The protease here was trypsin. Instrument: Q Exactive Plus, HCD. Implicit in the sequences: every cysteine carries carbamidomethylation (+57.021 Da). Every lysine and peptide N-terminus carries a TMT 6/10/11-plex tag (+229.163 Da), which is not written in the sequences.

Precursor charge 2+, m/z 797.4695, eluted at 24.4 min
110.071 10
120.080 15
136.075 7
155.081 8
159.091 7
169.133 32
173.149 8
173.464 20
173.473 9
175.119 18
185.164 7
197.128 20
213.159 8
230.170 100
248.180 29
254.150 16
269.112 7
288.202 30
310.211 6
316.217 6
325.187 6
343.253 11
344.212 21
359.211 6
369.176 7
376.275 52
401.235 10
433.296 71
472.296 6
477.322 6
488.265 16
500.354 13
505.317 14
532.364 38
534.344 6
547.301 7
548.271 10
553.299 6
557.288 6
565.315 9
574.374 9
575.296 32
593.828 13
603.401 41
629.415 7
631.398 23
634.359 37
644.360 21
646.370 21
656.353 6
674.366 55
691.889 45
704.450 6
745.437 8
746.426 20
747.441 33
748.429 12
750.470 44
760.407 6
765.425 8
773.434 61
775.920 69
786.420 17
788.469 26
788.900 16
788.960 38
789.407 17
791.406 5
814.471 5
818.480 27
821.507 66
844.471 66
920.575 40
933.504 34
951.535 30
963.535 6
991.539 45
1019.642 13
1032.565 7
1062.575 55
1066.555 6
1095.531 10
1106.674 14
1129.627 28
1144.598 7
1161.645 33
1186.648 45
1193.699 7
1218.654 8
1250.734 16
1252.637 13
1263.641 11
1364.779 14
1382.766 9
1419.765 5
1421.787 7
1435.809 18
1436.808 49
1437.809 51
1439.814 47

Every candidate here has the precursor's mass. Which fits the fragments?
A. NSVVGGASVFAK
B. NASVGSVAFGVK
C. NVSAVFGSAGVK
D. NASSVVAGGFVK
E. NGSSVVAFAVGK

Option E: NGSSVVAFAVGK. Matched fragment ions of the b and y series: 5 for A, 8 for B, 8 for C, 4 for D and 22 for E.

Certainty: 99%
Peak identities:
y(1)	376.275
y(2)	433.296
y(3)	532.364
y(4)	603.401
y(5)	750.470
y(6)	821.507
y(7)	920.575
y(8)	1019.642
y(9)	1106.674
y(10)	1193.699
y(11)	1250.734
b(1)	344.212
b(2)	401.235
b(3)	488.265
b(4)	575.296
b(5)	674.366
b(6)	773.434
b(7)	844.471
b(8)	991.539
b(9)	1062.575
b(10)	1161.645
b(11)	1218.654
b(4)-H2O	557.288
b(5)-H2O	656.353
a(1)	316.217
a(4)	547.301
a(5)	646.370
a(6)	745.437
prec-H2O²⁺	788.469
prec-NH3²⁺	788.960
imm(F)	120.080
tag ion	230.170